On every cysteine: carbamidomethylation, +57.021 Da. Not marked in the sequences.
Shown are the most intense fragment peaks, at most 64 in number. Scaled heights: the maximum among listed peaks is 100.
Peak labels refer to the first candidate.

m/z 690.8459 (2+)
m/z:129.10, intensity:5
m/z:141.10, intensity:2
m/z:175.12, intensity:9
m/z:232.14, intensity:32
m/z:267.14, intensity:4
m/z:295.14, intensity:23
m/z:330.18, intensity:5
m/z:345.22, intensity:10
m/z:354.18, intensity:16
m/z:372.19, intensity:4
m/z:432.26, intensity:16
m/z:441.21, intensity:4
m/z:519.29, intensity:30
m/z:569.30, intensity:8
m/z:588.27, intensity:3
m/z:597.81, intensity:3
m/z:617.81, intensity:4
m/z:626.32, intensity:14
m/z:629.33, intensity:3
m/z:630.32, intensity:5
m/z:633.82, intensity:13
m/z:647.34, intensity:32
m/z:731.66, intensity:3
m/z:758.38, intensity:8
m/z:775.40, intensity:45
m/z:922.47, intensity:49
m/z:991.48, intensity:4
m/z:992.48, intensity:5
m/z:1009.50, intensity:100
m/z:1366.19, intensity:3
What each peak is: 175.12 [y(1) +R]; 232.14 [y(2) +G]; 345.22 [y(3) +L]; 432.26 [y(4) +S]; 519.29 [y(5) +S]; 647.34 [y(6) +Q]; 775.40 [y(7) +Q]; 922.47 [y(8) +F]; 1009.50 [y(9) +S]; 626.32 [y(10)^2+ +K[+114.0429]]; 372.19 [b(2) +[+42.0106]-SK[+114.0429]]; 629.33 [y(6)-18]; 630.32 [y(6)-17]; 758.38 [y(7)-17]; 992.48 [y(9)-17]; 617.81 [y(10)-17^2+]; 354.18 [b(2)-18]; 441.21 [b(3)-18]; 330.18 [K[+114.0429]S internal]
Suggested sequence: [+42.0106]-SK[+114.0429]SFQQSSLGR, 0.99
Formula: C57H93N19O21
Calculated mass: 1379.6793 Da
Bonds covered: 10 of 10
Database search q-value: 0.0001
Neutral mass: 1379.677 Da

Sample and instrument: The sample derives from Mus musculus. Experimental condition: material: macrophages; treatment: vehicle (PBS); extract: K-ε-GG ubiquitin remnant peptide enrichment. Digestion protease: trypsin. Precursors were fragmented using HCD; instrument: Q Exactive.